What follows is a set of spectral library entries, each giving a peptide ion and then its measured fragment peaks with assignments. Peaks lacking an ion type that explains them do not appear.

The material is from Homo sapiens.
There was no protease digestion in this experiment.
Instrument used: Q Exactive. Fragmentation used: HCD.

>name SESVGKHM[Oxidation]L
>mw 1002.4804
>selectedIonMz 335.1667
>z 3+
72.082|492[imm. V]  84.045|97[imm. E-H2O]  84.081|261[imm. K-NH3]  86.097|999[imm. L/I]  102.055|99[imm. E]
110.072|73[imm. H]  132.102|132[y1]  189.087|406[a2]  215.139|44[y2-CH4SO]  217.082|174[b2]
279.137|34[y2]  301.160|43[y5^2+]  350.693|32[y6^2+]  362.210|85[y7-CH4SO^2+]  394.209|130[y7^2+]
416.192|62[y3]  449.726|59[y8-H2O^2+]  537.313|68[y5-CH4SO]  601.312|195[y5]
Confidence: confident, 99%

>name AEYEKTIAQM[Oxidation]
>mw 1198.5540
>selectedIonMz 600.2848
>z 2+
84.045|184[imm. E-H2O]  84.081|352[imm. K-NH3]  86.097|605[imm. L/I]  101.071|137[imm. Q]  102.055|235[imm. E]
136.076|596[imm. Y]  166.053|999[y1]  173.092|819[a2]  200.104|98[internal AQ]  201.087|604[b2]
215.139|166[internal TI]  265.119|93[internal EY-CO]  276.102|206[y2-H2O]  277.085|356[y2-NH3]  293.113|117[internal EY]
294.112|218[y2]  364.150|124[b3]  365.149|216[y3]  707.379|231[y6]  722.331|125[b6]
817.410|177[b7-H2O]  835.424|106[b7]  836.420|223[y7]  906.460|122[b8]  982.457|149[y8-NH3]
999.484|432[y8]
Confidence: confident, 99%

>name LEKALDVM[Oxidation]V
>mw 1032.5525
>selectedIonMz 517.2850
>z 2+
72.081|387[imm. V]  84.081|78[imm. K-NH3]  86.097|999[imm. L/I]  102.055|67[imm. E]  118.086|70[y1]
201.124|92[y2-CH4SO]  215.139|98[a2]  243.134|71[b2]  265.121|100[y2]  371.229|46[b3]
485.283|61[parent-CH4SO^2+]  670.378|47[b6]  769.446|103[b7]
Confidence: confident, 99%